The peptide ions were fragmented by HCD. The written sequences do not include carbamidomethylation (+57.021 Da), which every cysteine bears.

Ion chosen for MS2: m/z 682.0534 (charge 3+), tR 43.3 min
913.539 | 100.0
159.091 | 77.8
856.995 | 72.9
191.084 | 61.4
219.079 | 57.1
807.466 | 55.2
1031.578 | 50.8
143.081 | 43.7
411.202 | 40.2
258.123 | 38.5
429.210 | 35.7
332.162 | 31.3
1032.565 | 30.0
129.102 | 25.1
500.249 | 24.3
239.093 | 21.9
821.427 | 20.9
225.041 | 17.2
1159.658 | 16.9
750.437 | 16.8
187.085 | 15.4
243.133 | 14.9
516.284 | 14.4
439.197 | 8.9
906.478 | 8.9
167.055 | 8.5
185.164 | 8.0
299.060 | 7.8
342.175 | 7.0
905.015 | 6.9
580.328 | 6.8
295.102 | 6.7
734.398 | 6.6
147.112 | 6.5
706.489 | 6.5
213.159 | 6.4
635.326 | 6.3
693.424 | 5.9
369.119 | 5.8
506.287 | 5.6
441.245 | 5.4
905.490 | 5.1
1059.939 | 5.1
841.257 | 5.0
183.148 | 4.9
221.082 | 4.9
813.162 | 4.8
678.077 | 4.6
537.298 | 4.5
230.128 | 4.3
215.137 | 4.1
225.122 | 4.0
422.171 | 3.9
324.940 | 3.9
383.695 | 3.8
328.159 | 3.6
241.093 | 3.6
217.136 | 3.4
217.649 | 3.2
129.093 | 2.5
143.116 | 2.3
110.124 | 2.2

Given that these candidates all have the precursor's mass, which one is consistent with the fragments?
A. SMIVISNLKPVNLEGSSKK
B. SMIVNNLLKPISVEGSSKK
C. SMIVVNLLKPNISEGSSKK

Pick B, SMIVNNLLKPISVEGSSKK. Looking at matched b and y ions, we get 8 for A, 16 for B and 8 for C.

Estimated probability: 99%
Explained peaks:
147.112  y1 +K
506.287  y5
635.326  y6 +E
734.398  y7 +V
821.427  y8 +S
1031.578  y10 +PI
516.284  y10++
1159.658  y11 +K
580.328  y11++
693.424  y13++ +LL
750.437  y14++ +N
807.466  y15++ +N
856.995  y16++ +V
913.539  y17++ +I
219.079  b2 +SM
332.162  b3 +I
129.102  y1-H2O
905.015  y17-NH3++
191.084  a2
185.164  internal IV-CO
213.159  internal IV
328.159  internal VNN
342.175  internal NNL
441.245  internal IVNN